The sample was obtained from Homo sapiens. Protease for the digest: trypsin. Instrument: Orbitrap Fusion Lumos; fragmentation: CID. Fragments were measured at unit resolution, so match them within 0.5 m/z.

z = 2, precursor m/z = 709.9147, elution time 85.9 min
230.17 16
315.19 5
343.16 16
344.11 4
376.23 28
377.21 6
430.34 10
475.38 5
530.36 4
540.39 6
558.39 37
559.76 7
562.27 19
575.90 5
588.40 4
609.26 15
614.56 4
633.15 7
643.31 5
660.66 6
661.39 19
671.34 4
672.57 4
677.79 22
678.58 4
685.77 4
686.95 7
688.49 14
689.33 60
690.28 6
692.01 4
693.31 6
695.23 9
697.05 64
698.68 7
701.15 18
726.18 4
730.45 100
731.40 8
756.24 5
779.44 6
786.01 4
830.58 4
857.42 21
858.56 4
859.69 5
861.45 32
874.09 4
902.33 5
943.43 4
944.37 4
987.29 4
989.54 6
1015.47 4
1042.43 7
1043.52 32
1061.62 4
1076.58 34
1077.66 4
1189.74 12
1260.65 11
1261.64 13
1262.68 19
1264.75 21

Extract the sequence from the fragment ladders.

Precursor m/z 709.9147 at 2+ works out to 1417.815 Da neutral mass.

Reading the y ions from the C-terminus, with water plus a proton (19.018) as the start:
y1 376.23: +357.21 = K(+229.16)
y2 562.27: +186.04 = W
y4 730.45: +168.18 = tentatively A + P, order unknown
y5 861.45: +131.00 = M
y6 989.54: +128.09 = Q
y7 1076.58: +87.04 = S
Gap from the last y ion to MH+: 342.24 = L/I with the terminal +229.16

b ions in order from the N-terminus, measured from a proton (1.007):
b1 343.16: +342.15 = L/I with the terminal +229.16
b2 430.34: +87.18 = S
b3 558.39: +128.05 = Q
b4 689.33: +130.94 = M
b6 857.42: +168.09 = tentatively A + P, order unknown
b7 1043.52: +186.10 = W
Spacing between the final b ion and MH+ minus water: 357.29 = K(+229.16)

Result: [TMT6plex]-LSQM<168.09>WK[TMT6plex], incomplete where a mass is shown. Read L as L or I.

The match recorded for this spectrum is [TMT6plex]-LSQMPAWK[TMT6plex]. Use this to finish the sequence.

PA accounts for the 168.09 gap (calc. 168.090).
Calculated mass 1417.816 Da; observed 1417.815 Da.

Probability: 99%
Fragment ions:
ion	m/z
y1	376.23
y2	562.27
y4	730.45
y5	861.45
y6	989.54
y7	1076.58
b1	343.16
b2	430.34
b3	558.39
b4	689.33
b6	857.42
b7	1043.52
b3-H2O	540.39
b4-H2O	671.34
a1	315.19
a3	530.36
a4	661.39
prec-H2O 2+	701.15
y1 iso1	377.21
b4 iso1	690.28
y4 iso1	731.40
b6 iso1	858.56
y7 iso1	1077.66